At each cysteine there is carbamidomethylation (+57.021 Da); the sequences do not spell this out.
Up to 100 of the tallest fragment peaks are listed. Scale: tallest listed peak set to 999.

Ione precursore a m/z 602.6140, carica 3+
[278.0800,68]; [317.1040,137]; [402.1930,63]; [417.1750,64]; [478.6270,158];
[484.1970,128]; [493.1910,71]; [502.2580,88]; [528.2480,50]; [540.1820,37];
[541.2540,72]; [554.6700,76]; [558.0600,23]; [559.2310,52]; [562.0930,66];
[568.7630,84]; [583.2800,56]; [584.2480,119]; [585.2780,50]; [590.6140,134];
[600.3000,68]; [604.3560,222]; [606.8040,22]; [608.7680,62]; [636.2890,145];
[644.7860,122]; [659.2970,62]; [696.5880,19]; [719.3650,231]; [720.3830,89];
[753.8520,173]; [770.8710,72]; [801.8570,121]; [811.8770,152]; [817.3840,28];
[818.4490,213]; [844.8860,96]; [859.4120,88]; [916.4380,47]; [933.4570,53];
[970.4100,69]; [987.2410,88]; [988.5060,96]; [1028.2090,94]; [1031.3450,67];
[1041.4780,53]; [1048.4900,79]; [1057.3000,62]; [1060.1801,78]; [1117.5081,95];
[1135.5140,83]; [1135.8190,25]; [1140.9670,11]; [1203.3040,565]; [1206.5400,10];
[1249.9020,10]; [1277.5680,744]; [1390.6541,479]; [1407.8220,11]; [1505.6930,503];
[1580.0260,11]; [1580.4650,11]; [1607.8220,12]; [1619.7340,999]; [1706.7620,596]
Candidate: VSNDIAASDDVDEATKR
Reliability: confident, 99%
Competing matches: -
PTMs: none | Precursor mass error: -13.1 ppm | Bond coverage: 11 of 16 | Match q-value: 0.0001 | Protein match: Uncharacterized protein (PDIGIT_LOCUS8132, A0A9W4UF52) | Measured neutral mass: 1804.820 Da
Matched peaks: 317.1040 SND internal | 583.2800 b6-NH3 | 600.3000 b6 | 719.3650 y6 | 801.8570 y15-NH3++ | 818.4490 y7 | 844.8860 y16-H2O++ | 916.4380 y8-NH3 | 933.4570 y8 | 970.4100 b10-H2O | 1048.4900 y9 | 1117.5081 y10-H2O | 1135.5140 y10 | 1206.5400 y11 | 1277.5680 y12 | 1390.6541 y13 | 1505.6930 y14 | 1619.7340 y15 | 1706.7620 y16

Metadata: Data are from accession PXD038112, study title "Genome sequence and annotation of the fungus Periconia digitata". Sample species: Periconia digitata. Recorded for this sample: strain: Y3 (CNCM I-4278); material: mycelium. enzyme=trypsin. MS/MS acquired on timsTOF Pro.